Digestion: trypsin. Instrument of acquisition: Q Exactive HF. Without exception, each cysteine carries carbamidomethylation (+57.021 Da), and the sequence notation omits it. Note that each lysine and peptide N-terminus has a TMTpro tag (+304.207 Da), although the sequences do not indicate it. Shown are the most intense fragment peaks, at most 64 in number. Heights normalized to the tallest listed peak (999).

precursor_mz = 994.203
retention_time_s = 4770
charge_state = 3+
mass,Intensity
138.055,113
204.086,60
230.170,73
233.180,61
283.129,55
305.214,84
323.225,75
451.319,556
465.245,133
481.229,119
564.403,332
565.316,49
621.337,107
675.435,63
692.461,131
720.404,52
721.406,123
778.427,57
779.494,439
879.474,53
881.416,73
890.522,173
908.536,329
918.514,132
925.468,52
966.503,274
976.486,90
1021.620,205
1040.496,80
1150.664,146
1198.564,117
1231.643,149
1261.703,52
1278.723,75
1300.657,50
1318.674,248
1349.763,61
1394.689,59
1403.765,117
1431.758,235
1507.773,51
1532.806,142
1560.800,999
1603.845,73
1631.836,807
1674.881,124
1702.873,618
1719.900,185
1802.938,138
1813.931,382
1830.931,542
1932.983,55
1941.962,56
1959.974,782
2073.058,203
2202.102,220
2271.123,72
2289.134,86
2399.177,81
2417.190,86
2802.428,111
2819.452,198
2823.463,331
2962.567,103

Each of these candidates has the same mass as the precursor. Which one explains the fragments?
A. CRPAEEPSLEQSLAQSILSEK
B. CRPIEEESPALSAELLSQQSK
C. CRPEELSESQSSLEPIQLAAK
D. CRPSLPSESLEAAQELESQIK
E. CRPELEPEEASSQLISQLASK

Answer: D
Series b and y, matched ions: 3 for A, 3 for B, 4 for C, 23 for D and 3 for E.

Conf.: confident, 99%
Assigned peaks: 305.214 tag ion; 451.319 y1+; 465.245 b1+; 564.403 y2+; 675.435 y3-NH3+; 692.461 y3+; 779.494 y4+; 890.522 y5-H2O+; 908.536 y5+; 918.514 b5+; 1021.620 y6+; 1150.664 y7+; 1231.643 b8+; 1261.703 y8-NH3+; 1278.723 y8+; 1300.657 b9-H2O+; 1318.674 b9+; 1349.763 y9+; 1403.765 y10-NH3+; 1431.758 b10+; 1532.806 y11-NH3+; 1560.800 b11+; 1603.845 a12+; 1631.836 b12+; 1674.881 a13+; 1702.873 b13+; 1802.938 a14+; 1830.931 b14+; 1941.962 b15-H2O+; 1959.974 b15+; 2073.058 b16+; 2202.102 b17+; 2271.123 b18-H2O+; 2289.134 b18+; 2399.177 b19-H2O+; 2417.190 b19+